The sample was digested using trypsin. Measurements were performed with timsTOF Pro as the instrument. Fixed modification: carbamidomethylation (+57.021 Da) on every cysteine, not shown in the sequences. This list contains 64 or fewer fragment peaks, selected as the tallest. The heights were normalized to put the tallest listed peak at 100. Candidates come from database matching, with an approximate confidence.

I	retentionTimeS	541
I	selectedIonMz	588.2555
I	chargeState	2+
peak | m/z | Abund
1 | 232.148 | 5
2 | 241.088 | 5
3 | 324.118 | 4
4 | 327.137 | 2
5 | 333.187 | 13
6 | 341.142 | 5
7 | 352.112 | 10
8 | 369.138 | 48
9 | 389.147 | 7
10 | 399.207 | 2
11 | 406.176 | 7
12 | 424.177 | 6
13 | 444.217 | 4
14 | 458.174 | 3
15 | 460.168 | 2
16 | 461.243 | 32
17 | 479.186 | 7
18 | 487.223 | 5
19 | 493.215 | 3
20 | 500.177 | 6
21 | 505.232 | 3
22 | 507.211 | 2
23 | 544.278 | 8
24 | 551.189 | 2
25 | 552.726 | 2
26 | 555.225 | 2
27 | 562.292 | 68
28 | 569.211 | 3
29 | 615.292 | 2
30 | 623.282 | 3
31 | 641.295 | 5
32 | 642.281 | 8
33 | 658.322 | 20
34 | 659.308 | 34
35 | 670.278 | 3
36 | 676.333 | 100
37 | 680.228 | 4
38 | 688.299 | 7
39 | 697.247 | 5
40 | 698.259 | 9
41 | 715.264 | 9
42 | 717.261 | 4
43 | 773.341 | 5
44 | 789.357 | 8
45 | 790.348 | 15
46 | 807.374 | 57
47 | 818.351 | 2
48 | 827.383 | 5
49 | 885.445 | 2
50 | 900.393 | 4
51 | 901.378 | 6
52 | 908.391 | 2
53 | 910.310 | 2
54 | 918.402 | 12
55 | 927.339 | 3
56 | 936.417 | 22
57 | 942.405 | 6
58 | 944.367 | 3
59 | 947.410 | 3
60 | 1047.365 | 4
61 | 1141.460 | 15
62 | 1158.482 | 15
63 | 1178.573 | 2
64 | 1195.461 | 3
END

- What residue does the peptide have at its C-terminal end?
  The residue is arginine (R).

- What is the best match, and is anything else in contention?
  (-17.03)-QQEMNTQTGR
Chance of being right: 99%

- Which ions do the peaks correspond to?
  333.187 [y3 +TGR]; 461.243 [y4 +Q]; 562.292 [y5 +T]; 676.333 [y6 +N]; 807.374 [y7 +M]; 936.417 [y8 +E]; 369.138 [b3 +(-17.03)-QQE]; 500.177 [b4 +M]; 715.264 [b6 +NT]; 944.367 [b8 +QT]; 444.217 [y4-NH3]; 544.278 [y5-H2O]; 658.322 [y6-H2O]; 659.308 [y6-NH3]; 789.357 [y7-H2O]; 790.348 [y7-NH3]; 918.402 [y8-H2O]; 352.112 [b3-NH3]; 697.247 [b6-H2O]; 927.339 [b8-NH3]; 341.142 [a3]; 389.147 [int. QEM]

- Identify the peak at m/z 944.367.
  The peak at m/z 944.367 belongs to b8, i.e. the first 8 residues (QQEMNTQT), charge 1+.